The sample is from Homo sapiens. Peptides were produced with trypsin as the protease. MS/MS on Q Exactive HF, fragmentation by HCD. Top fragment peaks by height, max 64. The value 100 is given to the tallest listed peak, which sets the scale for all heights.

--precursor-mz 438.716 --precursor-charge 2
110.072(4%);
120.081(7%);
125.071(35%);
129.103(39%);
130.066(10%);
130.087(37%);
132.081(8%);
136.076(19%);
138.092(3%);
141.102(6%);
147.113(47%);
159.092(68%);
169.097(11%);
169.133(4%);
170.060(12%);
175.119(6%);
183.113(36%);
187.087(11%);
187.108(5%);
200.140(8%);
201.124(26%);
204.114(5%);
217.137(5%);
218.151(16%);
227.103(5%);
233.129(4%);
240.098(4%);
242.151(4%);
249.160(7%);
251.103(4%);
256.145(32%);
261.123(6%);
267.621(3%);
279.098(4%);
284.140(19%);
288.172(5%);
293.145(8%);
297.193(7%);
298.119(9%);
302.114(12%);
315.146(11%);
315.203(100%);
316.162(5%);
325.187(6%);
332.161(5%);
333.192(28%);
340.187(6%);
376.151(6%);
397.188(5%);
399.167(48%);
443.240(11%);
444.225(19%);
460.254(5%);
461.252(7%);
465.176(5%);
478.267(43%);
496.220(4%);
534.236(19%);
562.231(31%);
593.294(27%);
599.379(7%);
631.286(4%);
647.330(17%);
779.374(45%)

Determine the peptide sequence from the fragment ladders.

The precursor appears at m/z 438.716 with charge 2+; its neutral mass is 875.417 Da.

With water plus a proton (19.018) as the starting point, the y ladder from the C-terminus reads:
y1 147.113: +128.095 = K
y2 218.151: +71.038 = A
y3 315.203: +97.052 = P
y4 478.267: +163.064 = Y
y5 593.294: +115.027 = D
y6 779.374: +186.080 = W
MH+ exceeds the last y ion by 97.05, corresponding to P

Starting from a proton (1.007), the b series reads from the N-terminus:
b2 284.140: +283.133 = a gap that could be P + W
b3 399.167: +115.027 = D
b4 562.231: +163.064 = Y
Whole peptide (MH+, less water) minus the last b ion: 296.18 = unidentified residues

The peptide comes out as PWDYPAK, calculated mass 875.418 Da.

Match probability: 0.99
Ion assignments:
- 147.113: y1
- 218.151: y2
- 315.203: y3
- 478.267: y4
- 593.294: y5
- 779.374: y6
- 284.140: b2
- 399.167: b3
- 562.231: b4
- 129.103: y1-H2O
- 130.087: y1-NH3
- 200.140: y2-H2O
- 201.124: y2-NH3
- 297.193: y3-H2O
- 460.254: y4-H2O
- 256.145: a2
- 534.236: a4
- 141.102: internal-PA-CO
- 169.097: internal-PA
- 233.129: internal-YP-CO
- 251.103: internal-DY-CO
- 261.123: internal-YP
- 279.098: internal-DY
- 302.114: internal-WD
- 332.161: internal-YPA
- 376.151: internal-DYP
- 465.176: internal-WDY
- 136.076: imm. Y
- 159.092: imm. W